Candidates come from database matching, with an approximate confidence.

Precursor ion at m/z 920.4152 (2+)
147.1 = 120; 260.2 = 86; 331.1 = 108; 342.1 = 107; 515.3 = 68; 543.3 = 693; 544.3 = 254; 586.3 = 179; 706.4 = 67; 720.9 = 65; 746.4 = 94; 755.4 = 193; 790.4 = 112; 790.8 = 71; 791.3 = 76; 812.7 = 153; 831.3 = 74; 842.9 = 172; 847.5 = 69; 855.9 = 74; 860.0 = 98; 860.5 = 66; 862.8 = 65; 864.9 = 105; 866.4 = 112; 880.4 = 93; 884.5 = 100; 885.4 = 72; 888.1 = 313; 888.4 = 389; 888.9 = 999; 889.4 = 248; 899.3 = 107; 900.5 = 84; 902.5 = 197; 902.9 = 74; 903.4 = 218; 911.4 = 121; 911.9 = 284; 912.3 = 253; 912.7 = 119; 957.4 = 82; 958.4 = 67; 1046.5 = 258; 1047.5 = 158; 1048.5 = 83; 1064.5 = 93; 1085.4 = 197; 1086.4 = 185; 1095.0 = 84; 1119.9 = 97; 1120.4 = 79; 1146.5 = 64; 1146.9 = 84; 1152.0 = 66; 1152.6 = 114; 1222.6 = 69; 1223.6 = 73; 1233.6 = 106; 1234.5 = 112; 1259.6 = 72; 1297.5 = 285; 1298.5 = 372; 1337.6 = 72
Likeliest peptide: M(ox)NGALDHSDQPDPDAIK (confident, 99%)
Mods: oxidation on M1
Molecular formula: C75H118N22O30S
Calculated monoisotopic mass: 1838.8105 Da
Mass error: +2.9 ppm
Organism: Homo sapiens
Fragment assignments:
mz,ion
147.1,y1
260.2,y2
331.1,y3
543.3,y5
1222.6,y11
1337.6,y12
957.4,b9
1297.5,b12
790.8,b15++
866.4,y8-NH3
755.4,b7 or y7
1085.4,b10 or y10
911.4,prec-H2O++
544.3,y5 isotope

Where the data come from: Material from Homo sapiens was analysed. enzyme=trypsin. The measurements used Orbitrap Fusion Lumos as the mass spectrometer and HCD for fragmentation. The fragment scans are low resolution (about ±0.5 m/z).